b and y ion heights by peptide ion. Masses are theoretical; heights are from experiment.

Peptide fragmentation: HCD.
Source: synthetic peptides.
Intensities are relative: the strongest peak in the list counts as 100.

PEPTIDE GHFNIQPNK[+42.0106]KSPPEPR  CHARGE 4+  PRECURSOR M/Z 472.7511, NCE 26
<peaks>
175.119(1%) <y1>
195.088(5%) <b2>
272.172(21%) <y2>
285.145(6%) <b5++>
298.164(5%) <y5++>
342.156(4%) <b3>
349.174(3%) <b6++>
397.888(13%) <y10+++>
401.214(1%) <y3>
456.199(36%) <b4>
490.780(4%) <y8++>
498.267(12%) <y4>
547.801(6%) <y9++>
569.283(27%) <b5>
595.320(17%) <y5>
596.328(100%) <y10++>
647.339(2%) <b11++>
682.352(14%) <y6>
697.342(5%) <b6>
810.447(5%) <y7>
980.552(2%) <y8>
</peaks>

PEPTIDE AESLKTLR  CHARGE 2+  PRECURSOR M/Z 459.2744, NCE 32
<peaks>
175.119(17%) <y1>
201.087(45%) <b2>
259.176(7%) <y4++>
288.119(25%) <b3>
288.203(8%) <y2>
315.719(6%) <y5++>
359.235(46%) <y6++>
389.251(45%) <y3>
423.756(21%) <y7++>
517.346(73%) <y4>
630.430(32%) <y5>
717.462(100%) <y6>
846.504(8%) <y7>
</peaks>

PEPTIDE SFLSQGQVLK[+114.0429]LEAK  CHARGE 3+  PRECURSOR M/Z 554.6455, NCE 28
<peaks>
147.113(13%) <y1>
218.150(16%) <y2>
235.108(67%) <b2>
347.193(9%) <y3>
348.192(12%) <b3>
408.253(9%) <y6++>
435.224(3%) <b4>
457.787(4%) <y7++>
460.277(21%) <y4>
550.327(12%) <y9++>
614.356(15%) <y10++>
620.304(4%) <b6>
657.872(71%) <y11++>
658.372(42%) <b11++>
702.414(28%) <y5>
714.414(100%) <y12++>
748.362(5%) <b7>
787.949(3%) <y13++>
815.499(42%) <y6>
847.431(89%) <b8>
914.567(23%) <y7>
1042.625(6%) <y8>
1099.647(29%) <y9>
</peaks>

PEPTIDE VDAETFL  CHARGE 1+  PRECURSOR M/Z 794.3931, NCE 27
<peaks>
132.102(18%) <y1>
279.170(18%) <y2>
286.140(27%) <b3>
380.218(34%) <y3>
415.182(47%) <b4>
516.230(94%) <b5>
663.298(100%) <b6>
</peaks>

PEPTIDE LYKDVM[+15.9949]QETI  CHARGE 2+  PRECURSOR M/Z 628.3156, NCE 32
<peaks>
132.102(48%) <y1>
233.150(100%) <y2>
277.155(29%) <b2>
362.192(4%) <y3>
383.694(9%) <b6++>
405.250(6%) <b3>
447.723(16%) <b7++>
490.242(12%) <y8++>
512.244(13%) <b8++>
520.277(26%) <b4>
562.768(11%) <b9++>
619.345(28%) <b5>
637.286(3%) <y5>
766.380(38%) <b6>
894.439(26%) <b7>
979.477(30%) <y8>
1023.482(31%) <b8>
1124.529(15%) <b9>
1142.540(9%) <y9>
</peaks>

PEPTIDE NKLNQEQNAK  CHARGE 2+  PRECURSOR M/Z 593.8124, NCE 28
<peaks>
147.113(23%) <y1>
218.150(5%) <y2>
243.145(32%) <b2>
332.193(5%) <y3>
356.229(30%) <b3>
460.251(10%) <y4>
520.760(9%) <b9++>
536.791(30%) <y9++>
589.294(15%) <y5>
717.353(15%) <y6>
727.373(4%) <b6>
831.396(79%) <y7>
944.480(100%) <y8>
1040.512(11%) <b9>
</peaks>

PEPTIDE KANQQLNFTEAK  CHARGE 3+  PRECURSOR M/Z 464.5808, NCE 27
<peaks>
147.113(10%) <y1>
200.139(8%) <b2>
218.150(28%) <y2>
221.624(15%) <b4++>
285.653(22%) <b5++>
298.158(5%) <y5++>
314.182(9%) <b3>
342.195(3%) <b6++>
347.193(15%) <y3>
355.179(2%) <y6++>
399.217(2%) <b7++>
411.721(2%) <y7++>
442.241(21%) <b4>
448.240(42%) <y4>
472.751(6%) <b8++>
570.299(71%) <b5>
595.309(60%) <y5>
683.383(18%) <b6>
709.352(100%) <y6>
797.426(9%) <b7>
822.436(17%) <y7>
</peaks>

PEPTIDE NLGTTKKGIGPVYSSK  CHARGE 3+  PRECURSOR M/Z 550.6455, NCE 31
<peaks>
147.113(11%) <y1>
228.134(1%) <b2>
234.145(15%) <y2>
321.177(22%) <y3>
340.684(33%) <y6++>
369.195(17%) <y7++>
372.224(4%) <b7++>
400.735(3%) <b8++>
457.277(6%) <b9++>
484.240(38%) <y4>
485.788(2%) <b10++>
518.295(2%) <y10++>
583.309(19%) <y5>
583.848(2%) <b12++>
632.867(1%) <y12++>
680.361(50%) <y6>
683.390(4%) <y13++>
711.901(12%) <y14++>
737.383(100%) <y7>
743.441(14%) <b7>
752.412(2%) <b15++>
768.443(7%) <y15++>
800.462(26%) <b8>
850.467(8%) <y8>
907.488(25%) <y9>
913.547(9%) <b9>
970.568(5%) <b10>
</peaks>

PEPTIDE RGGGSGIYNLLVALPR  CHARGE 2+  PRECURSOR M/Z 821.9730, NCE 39
<peaks>
175.119(73%) <y1>
272.172(77%) <y2>
374.690(9%) <b8++>
385.256(18%) <y3>
431.712(36%) <b9++>
456.293(27%) <y4>
472.226(9%) <b6>
488.254(64%) <b10++>
544.796(18%) <b11++>
555.361(14%) <y5>
585.310(50%) <b7>
594.330(5%) <b12++>
668.445(23%) <y6>
748.374(32%) <b8>
781.529(9%) <y7>
862.417(100%) <b9>
895.572(18%) <y8>
975.501(82%) <b10>
1058.636(32%) <y9>
1088.585(41%) <b11>
1187.653(14%) <b12>
1228.741(14%) <y11>
1258.690(32%) <b13>
1315.773(9%) <y12>
1371.774(14%) <b14>
1372.795(18%) <y13>
1429.816(9%) <y14>
1486.838(36%) <y15>
</peaks>